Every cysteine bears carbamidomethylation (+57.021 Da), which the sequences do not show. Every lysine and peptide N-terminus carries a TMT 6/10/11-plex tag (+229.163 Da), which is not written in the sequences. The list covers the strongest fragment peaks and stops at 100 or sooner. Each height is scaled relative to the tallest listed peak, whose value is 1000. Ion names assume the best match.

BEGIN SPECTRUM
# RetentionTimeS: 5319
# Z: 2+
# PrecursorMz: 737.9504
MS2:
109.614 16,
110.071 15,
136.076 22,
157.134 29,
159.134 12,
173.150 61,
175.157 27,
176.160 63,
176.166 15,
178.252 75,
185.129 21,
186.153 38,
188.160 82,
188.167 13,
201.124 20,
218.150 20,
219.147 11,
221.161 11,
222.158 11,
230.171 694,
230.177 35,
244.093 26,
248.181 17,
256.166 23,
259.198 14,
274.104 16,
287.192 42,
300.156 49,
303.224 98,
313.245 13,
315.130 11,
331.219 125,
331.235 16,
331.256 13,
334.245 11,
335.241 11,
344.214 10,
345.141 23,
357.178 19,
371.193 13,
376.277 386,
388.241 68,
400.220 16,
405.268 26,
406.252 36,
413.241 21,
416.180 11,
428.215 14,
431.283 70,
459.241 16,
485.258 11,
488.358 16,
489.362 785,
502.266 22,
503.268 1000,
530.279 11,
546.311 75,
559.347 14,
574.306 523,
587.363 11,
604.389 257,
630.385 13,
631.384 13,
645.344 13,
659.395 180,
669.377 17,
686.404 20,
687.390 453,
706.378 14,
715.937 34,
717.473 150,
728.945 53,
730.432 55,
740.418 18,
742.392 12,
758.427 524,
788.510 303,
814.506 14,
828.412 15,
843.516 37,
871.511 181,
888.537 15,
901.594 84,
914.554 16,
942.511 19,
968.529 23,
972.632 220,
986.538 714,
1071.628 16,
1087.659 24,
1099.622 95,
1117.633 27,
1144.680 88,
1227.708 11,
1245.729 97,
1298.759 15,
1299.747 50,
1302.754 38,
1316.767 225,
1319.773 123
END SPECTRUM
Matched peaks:
376.277  y1
489.362  y2
604.389  y3
717.473  y4
788.510  y5
901.594  y6
972.632  y7
1087.659  y8
1144.680  y9
331.219  b1
388.241  b2
503.268  b3
574.306  b4
687.390  b5
758.427  b6
871.511  b7
986.538  b8
1099.622  b9
587.363  y3-NH3
485.258  b3-H2O
669.377  b5-H2O
740.418  b6-H2O
968.529  b8-H2O
303.224  a1
546.311  a4
659.395  a5
730.432  a6
843.516  a7
1071.628  a9
728.945  precursor-H2O^2
157.134  int(AI-CO)
185.129  int(AI)
244.093  int(GDA)
256.166  int(AIA)
300.156  int(DAI)
357.178  int(GDAI)
371.193  int(DAIA)
413.241  int(IAID)
230.171  whole tag
Ranked matches:
- TGDAIAIDIK [99%]
Modifications: only the fixed ones; Chemical formula: C60[13C]8H117N13[15N]2O20; Explained intensity: 81%; Bond coverage: 9 of 9; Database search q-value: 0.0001; Protein: 5-carboxymethyl-2-hydroxymuconate Delta-isomerase (Dhaf_3056, B8G018); Protein positions: 232-241; Taxon: Desulfitobacterium hafniense; Order taken from the database: none

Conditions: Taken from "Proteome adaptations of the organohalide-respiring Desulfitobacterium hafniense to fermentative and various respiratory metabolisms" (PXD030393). The biological material was derived from Desulfitobacterium hafniense DCB-2. Experimental condition: strain: DCB-2; material: cells; extract: OFF-Gel peptide fraction; fraction: 01. Digested with trypsin. Instrument: Orbitrap Fusion Lumos; fragmentation: HCD.